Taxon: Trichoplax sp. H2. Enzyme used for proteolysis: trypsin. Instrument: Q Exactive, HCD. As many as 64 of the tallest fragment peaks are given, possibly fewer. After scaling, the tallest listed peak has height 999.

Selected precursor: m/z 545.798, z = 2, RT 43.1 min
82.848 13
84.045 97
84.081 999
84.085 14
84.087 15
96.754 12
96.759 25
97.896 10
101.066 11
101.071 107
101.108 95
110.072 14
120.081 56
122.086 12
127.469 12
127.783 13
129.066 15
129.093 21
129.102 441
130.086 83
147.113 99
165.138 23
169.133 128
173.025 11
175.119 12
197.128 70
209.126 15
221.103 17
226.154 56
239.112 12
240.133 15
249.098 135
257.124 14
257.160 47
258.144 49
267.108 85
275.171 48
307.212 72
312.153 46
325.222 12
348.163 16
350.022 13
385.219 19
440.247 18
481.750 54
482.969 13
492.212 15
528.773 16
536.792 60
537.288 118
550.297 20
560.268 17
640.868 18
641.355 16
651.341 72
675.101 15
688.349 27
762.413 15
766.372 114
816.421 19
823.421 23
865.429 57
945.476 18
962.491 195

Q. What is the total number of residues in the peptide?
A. 9 amino acid residues.

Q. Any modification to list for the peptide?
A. Nope.

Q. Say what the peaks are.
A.
  147.113 y_1
  275.171 y_2
  550.297 y_4
  651.341 y_5
  766.372 y_6
  865.429 y_7
  962.491 y_8
  481.750 y_8^2+
  226.154 b_2
  325.222 b_3
  440.247 b_4
  816.421 b_7
  129.102 y_1-H2O
  130.086 y_1-NH3
  257.160 y_2-H2O
  258.144 y_2-NH3
  385.219 y_3-H2O
  209.126 b_2-NH3
  307.212 b_3-H2O
  101.108 a_1
  536.792 p-H2O^2+
  537.288 p-NH3^2+
  312.153 int PVD
  560.268 int PVDTF
  84.045 Q-NH3 immonium
  84.081 K-NH3 immonium
  101.071 Q immonium
  120.081 F immonium

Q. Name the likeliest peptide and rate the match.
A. KPVDTFQQK
Confidence in the match: secure, 99%

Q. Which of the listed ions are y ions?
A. y1, y2, y4, y5, y6, y7 and y8.